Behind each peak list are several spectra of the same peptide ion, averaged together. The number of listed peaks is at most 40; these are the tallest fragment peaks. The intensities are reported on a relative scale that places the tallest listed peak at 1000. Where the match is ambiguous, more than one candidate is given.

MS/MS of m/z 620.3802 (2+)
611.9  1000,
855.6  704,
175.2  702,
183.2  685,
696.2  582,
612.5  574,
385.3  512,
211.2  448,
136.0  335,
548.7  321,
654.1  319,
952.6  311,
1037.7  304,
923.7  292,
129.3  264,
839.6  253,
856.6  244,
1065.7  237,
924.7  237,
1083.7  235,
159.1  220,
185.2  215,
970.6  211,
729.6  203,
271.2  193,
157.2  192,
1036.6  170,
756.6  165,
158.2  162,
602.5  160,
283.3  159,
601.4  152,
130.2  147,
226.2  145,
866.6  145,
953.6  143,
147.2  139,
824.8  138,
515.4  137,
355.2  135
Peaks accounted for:
* 175.2 = y1 +R
* 515.4 = y5
* 756.6 = y7 +QL
* 855.6 = y8 +V
* 970.6 = y9 +D
* 1083.7 = y10 +L
* 385.3 = b3 +RLD
* 612.5 = b5 +VQ
* 839.6 = b8 +LGG
* 952.6 = b9 +L
* 1065.7 = b10 +L
* 157.2 = y1-18
* 271.2 = y2-17
* 611.9 = precursor-18^2
* 856.6 = y8 M+1
Suggested sequence: RLDVQLGGLLR, probability 99%
Explained intensity: 48%
Bonds covered: 9 of 10

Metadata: Organism: Zea mays. Fragmentation = HCD. Low-resolution MS/MS; allow 0.5 m/z on fragment masses.